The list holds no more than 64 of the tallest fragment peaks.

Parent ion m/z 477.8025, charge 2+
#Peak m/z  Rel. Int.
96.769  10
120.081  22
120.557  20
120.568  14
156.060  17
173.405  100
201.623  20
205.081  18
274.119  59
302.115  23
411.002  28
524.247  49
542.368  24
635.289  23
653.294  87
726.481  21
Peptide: LDAIGKLPK (60%); alternatively none of these (40%)
Measured neutral mass: 953.590 Da
Assignments: y5 (542.368), y7 (726.481)

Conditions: Species sampled: Ferrimicrobium acidiphilum DSM 19497. The sample: strain: DSM 19497; material: cells. The digest was prepared with trypsin. Data were collected with HCD fragmentation on Orbitrap Fusion.